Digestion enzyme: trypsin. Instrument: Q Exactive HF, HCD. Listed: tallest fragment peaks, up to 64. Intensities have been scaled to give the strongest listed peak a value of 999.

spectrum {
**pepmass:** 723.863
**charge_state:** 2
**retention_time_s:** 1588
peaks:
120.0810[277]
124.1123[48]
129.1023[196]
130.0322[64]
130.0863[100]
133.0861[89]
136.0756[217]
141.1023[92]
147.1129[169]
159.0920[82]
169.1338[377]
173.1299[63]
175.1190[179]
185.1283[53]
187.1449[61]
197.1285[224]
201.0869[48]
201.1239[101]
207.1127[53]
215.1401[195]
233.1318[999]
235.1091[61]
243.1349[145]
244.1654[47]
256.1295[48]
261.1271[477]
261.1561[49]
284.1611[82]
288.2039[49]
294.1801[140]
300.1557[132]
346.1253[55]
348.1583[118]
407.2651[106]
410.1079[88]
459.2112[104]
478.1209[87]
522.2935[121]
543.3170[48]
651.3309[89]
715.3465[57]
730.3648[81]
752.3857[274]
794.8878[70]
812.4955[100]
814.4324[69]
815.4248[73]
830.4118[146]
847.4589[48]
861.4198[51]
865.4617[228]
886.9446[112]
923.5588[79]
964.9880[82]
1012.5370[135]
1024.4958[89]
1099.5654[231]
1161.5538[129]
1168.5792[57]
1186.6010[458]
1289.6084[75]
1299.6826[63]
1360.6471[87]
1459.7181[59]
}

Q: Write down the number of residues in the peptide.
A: Residue count: 12.

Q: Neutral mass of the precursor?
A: 1445.711 Da, obtained as 2 × (m/z − 1.00728).

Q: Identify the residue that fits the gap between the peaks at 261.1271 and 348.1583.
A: The gap amounts to 87.0312; the matching residue is serine (S) at residue mass 87.0320.

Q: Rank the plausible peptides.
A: M(+15.99)LSSFLTEDLFK [high, 99%]

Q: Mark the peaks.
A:
120.0810,imm(F)
129.1023,y1-H2O
130.0863,y1-NH3
147.1129,y1
173.1299,LS-CO internal
187.1449,LT-CO internal
197.1285,b2-CH4SO
201.1239,LS internal
207.1127,SF-CO internal
215.1401,LT internal
233.1318,a2
235.1091,SF internal
261.1271,b2
284.1611,b3-CH4SO
294.1801,y2
346.1253,TED internal
348.1583,b3
407.2651,y3
459.2112,LTED internal
522.2935,y4
651.3309,y5
715.3465,parent-NH3++
752.3857,y6
847.4589,y7-H2O
865.4617,y7
1012.5370,y8
1099.5654,y9
1168.5792,y10-H2O
1186.6010,y10
1299.6826,y11